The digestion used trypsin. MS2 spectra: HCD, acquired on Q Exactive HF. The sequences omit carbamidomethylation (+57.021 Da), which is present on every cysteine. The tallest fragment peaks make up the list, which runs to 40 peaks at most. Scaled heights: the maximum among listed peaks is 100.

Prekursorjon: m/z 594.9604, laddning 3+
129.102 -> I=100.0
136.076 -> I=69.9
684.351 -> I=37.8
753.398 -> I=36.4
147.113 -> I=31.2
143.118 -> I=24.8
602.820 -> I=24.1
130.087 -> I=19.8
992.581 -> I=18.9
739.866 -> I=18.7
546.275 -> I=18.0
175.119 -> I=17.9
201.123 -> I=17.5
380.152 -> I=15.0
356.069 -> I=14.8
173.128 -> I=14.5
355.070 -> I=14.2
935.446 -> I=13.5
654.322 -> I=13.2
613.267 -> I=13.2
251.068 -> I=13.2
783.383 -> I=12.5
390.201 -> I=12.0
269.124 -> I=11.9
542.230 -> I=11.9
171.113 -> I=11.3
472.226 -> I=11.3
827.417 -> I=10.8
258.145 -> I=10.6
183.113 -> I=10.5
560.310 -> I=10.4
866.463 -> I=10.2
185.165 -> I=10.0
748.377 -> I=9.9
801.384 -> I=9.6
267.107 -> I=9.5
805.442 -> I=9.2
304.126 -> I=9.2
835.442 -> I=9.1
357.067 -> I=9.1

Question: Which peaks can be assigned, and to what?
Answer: y1 at 147.11, y3 at 390.20, y5 at 560.31, y8 at 935.45, y9^2 at 546.28, y10^2 at 602.82, y11^2 at 684.35, y12^2 at 748.38, y14^2 at 827.42, y1-18 at 129.10, y1-17 at 130.09, y2-18 at 258.15, y12-17^2 at 739.87, immonium Y at 136.08

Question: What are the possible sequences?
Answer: EGTQYLRPYDVANEK
Probability: 99%

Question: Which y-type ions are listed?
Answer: y1, y3, y5, y8, y9, y10, y11, y12 and y14.